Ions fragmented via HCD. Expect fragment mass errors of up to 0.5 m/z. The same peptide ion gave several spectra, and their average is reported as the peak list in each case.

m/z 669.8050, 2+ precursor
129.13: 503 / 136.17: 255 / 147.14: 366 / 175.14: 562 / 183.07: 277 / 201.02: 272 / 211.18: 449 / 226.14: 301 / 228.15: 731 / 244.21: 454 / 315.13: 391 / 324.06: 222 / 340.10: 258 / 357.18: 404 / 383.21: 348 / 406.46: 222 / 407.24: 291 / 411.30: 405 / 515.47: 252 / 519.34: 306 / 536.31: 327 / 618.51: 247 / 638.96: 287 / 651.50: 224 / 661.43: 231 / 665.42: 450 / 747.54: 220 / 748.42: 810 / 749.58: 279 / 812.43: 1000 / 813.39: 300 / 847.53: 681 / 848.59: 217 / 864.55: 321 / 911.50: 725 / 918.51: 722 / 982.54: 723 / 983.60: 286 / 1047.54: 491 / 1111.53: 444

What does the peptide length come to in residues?
11 residues long.

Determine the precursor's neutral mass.
1337.595 Da, calculated as (m/z − 1.00728) × 2.

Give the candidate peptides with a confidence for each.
{"LNEAVM(+15.99)EEMTR": "99%"}

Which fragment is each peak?
175.14 is y1, 211.18 is b2-NH3, 228.15 is b2, 340.10 is b3-NH3, 357.18 is b3, 407.24 is y3, 411.30 is b4-NH3, 536.31 is y4, 665.42 is y5, 812.43 is y6, 813.39 is y6 13C, 911.50 is y7, 982.54 is y8, 983.60 is y8 13C, 1111.53 is y9

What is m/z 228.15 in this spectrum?
Assignment for m/z 228.15: b2, i.e. the first 2 residues (LN), charge 1+.

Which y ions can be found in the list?
y1, y3, y4, y5, y6, y7, y8 and y9.